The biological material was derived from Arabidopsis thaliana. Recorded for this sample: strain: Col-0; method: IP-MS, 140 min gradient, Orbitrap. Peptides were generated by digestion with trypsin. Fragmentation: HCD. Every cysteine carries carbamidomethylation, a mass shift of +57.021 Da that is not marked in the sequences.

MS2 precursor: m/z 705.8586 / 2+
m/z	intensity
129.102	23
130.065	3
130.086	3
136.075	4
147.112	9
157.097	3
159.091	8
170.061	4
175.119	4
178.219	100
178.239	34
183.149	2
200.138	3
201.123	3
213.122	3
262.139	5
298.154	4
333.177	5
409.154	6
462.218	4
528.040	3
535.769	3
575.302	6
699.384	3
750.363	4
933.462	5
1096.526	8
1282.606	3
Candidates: {"KWYMNILEADK": "99%"}
Elemental formula: C65H99N15O18S
Bond coverage: 8 of 10
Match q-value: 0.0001
Neutral mass: 1409.703 Da
Order not fixed by the main ion series: M4-I6
Fragment matches:
| m/z | ion |
|---|---|
| 147.112 | y_1 |
| 262.139 | y_2 |
| 333.177 | y_3 |
| 462.218 | y_4 |
| 575.302 | y_5 |
| 933.462 | y_8 |
| 1096.526 | y_9 |
| 1282.606 | y_10 |
| 129.102 | y_1-H2O |
| 130.086 | y_1-NH3 |
| 298.154 | b_2-NH3 |
| 409.154 | internal YMN |
| 136.075 | imm. Y |
| 159.091 | imm. W |